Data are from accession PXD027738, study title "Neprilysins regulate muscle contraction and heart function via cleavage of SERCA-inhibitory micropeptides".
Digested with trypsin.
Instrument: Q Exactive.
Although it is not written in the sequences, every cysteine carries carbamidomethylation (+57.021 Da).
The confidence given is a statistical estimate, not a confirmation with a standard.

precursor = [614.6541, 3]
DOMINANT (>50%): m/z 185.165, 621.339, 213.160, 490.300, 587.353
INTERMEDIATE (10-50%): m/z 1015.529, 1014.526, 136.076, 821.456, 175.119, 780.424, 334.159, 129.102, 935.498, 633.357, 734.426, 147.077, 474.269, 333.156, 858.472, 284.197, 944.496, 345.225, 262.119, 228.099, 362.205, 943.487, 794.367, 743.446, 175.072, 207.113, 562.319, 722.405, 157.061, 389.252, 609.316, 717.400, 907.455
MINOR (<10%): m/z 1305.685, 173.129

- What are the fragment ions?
  621.339 y5
490.300 y4
136.076 imm Y
821.456 y7
175.119 y1
935.498 y8
734.426 y6
147.077 a2
228.099 b3-H2O
794.367 b7
175.072 b2
157.061 b2-H2O
389.252 y3
717.400 y12²⁺
907.455 b8
1305.685 y11

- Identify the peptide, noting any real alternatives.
  SSAYKEQLNSLMTTLR
Reliability: 0.99
Next best: none close

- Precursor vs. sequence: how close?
  Using the theoretical m/z of 614.6524, one obtains an error of +2.8 ppm.

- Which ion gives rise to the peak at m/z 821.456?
  The signal at m/z 821.456 is annotated y7: the last 7 residues (SLMTTLR), charge 1+.